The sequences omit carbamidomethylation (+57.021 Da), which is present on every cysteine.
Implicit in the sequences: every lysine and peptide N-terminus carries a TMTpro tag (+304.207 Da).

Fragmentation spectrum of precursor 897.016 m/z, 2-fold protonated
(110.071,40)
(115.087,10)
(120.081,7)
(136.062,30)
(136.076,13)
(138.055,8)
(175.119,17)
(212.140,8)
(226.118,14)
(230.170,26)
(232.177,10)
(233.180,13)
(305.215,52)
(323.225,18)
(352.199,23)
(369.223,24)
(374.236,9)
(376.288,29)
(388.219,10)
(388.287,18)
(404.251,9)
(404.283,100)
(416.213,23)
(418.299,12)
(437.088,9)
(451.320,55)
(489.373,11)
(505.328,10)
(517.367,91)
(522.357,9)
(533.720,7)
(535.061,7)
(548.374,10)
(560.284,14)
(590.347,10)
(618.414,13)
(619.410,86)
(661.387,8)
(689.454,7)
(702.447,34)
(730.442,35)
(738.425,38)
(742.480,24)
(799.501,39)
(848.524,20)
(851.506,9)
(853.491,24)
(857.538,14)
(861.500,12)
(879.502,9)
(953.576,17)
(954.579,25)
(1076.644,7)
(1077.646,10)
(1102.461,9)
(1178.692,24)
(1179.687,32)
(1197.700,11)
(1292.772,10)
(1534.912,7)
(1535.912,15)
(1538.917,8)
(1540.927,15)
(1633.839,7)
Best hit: VLPQGPPT[+79.9663]PAK
Estimated confidence: 99%
Explained intensity: 49%; Bonds covered: 7 of 10; Source protein: Codanin-1 (CDAN1, Q8IWY9); Taxon: Homo sapiens; Precursor neutral mass: 1792.017 Da; Residues whose order the peaks leave open: P3-Q4, P6-T8
Marked peaks:
(110.071,40) none
(115.087,10) none
(120.081,7) none
(136.062,30) none
(136.076,13) none
(138.055,8) none
(175.119,17) none
(212.140,8) none
(226.118,14) internal PQ
(230.170,26) none
(232.177,10) none
(233.180,13) none
(305.215,52) cleaved tag
(323.225,18) none
(352.199,23) none
(369.223,24) none
(374.236,9) none
(376.288,29) a1
(388.219,10) none
(388.287,18) none
(404.251,9) none
(404.283,100) b1
(416.213,23) none
(418.299,12) none
(437.088,9) none
(451.320,55) y1
(489.373,11) a2
(505.328,10) y2-NH3
(517.367,91) b2
(522.357,9) y2
(533.720,7) none
(535.061,7) none
(548.374,10) none
(560.284,14) none
(590.347,10) none
(618.414,13) none
(619.410,86) y3
(661.387,8) none
(689.454,7) none
(702.447,34) y4-H3PO4
(730.442,35) none
(738.425,38) none
(742.480,24) b4
(799.501,39) b5
(848.524,20) none
(851.506,9) none
(853.491,24) none
(857.538,14) none
(861.500,12) none
(879.502,9) none
(953.576,17) y7-H3PO4
(954.579,25) none
(1076.644,7) b8-H3PO4
(1077.646,10) b8-H3PO4 isotope
(1102.461,9) none
(1178.692,24) y9-H3PO4
(1179.687,32) y9-H3PO4 isotope
(1197.700,11) none
(1292.772,10) none
(1534.912,7) none
(1535.912,15) none
(1538.917,8) none
(1540.927,15) none
(1633.839,7) none

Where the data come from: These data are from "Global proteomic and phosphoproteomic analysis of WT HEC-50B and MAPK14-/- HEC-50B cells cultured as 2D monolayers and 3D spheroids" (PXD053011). The sample derives from Homo sapiens. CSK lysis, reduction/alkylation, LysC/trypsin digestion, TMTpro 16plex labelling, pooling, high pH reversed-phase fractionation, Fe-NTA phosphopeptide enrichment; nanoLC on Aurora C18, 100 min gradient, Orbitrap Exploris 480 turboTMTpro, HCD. The sample: strain: HEC-50B; material: cells; time: 12 days culture; extract: phosphopeptides (Fe-NTA enrichment); mixed conditions: wild type and MAPK14 knockout, 2D monolayer and 3D spheroid; fraction: 2. Protein digestion was performed with trypsin. Acquisition details: instrument Orbitrap Exploris 480, fragmentation HCD.